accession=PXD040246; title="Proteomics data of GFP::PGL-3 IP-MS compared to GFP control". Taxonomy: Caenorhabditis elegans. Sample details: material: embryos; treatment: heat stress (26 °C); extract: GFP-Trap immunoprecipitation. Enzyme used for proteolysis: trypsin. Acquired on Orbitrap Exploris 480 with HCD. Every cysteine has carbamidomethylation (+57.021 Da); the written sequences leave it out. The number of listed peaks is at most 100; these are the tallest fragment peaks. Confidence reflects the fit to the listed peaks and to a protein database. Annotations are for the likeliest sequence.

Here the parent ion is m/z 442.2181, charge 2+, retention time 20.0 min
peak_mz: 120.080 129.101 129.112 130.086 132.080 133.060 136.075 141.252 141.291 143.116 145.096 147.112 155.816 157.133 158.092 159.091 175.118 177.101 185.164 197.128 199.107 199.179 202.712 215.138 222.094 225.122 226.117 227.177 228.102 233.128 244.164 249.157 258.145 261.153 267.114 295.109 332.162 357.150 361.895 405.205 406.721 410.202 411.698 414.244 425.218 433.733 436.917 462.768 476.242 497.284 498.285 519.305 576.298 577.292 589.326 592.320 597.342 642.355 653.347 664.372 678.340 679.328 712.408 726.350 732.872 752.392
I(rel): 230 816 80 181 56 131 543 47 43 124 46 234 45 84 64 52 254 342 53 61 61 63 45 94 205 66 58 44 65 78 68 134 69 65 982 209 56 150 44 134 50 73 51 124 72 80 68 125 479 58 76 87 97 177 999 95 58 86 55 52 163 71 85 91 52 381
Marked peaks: 129.112 (immonium R) | 136.075 (immonium Y) | 158.092 (y1-NH3) | 175.118 (y1) | 267.114 (a2) | 295.109 (b2) | 405.205 (y3) | 476.242 (y4) | 589.326 (y5) | 752.392 (y6)
Interpretation: MYIATER - fairly high, 90%
Chemical formula: C38H62N10O12S | Precursor error: -6.0 ppm | Explained intensity: 41% | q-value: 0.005 | Protein: AP-1 complex subunit gamma (apg-1, Q8WQB3) | Residues: 426-432 | Protein's organism: Caenorhabditis elegans | Observed mass: 882.422 Da | Order taken from the database: T5-E6